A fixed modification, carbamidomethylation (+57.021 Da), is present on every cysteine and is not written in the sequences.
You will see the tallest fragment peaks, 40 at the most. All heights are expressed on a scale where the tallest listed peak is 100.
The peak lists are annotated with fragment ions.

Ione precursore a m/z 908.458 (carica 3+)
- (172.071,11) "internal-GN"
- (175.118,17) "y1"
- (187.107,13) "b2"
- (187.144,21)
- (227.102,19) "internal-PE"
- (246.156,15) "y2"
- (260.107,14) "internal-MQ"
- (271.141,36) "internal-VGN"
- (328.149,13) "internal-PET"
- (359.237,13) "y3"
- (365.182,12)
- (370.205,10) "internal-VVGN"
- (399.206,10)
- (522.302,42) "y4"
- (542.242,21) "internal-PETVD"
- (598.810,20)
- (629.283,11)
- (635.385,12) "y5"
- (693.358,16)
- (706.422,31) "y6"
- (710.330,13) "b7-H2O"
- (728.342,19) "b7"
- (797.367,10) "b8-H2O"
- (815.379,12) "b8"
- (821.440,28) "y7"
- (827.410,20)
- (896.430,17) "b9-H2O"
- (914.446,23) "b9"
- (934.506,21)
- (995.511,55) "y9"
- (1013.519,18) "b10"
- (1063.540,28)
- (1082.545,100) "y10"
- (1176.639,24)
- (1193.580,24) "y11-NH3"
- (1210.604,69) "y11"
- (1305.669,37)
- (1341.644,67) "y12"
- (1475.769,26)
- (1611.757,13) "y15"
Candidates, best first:
- VSPETVDSVVVGNVMQSSSDAIYLAR | near certain
Modifications: none | Molecular formula: C116H191N31O42S | Theoretical neutral mass: 2722.3484 Da | Matched intensity: 75% | Bonds covered: 17 of 25 | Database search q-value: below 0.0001 | Organism: Bos taurus | Residues whose order the peaks leave open: V1-S2, P3-D7, G12-V14

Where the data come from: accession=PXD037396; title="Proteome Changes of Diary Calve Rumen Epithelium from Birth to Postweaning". Taxon: Bos taurus. Proteolysis was carried out with trypsin. For these measurements the instrument was Q Exactive HF and fragmentation was done by HCD.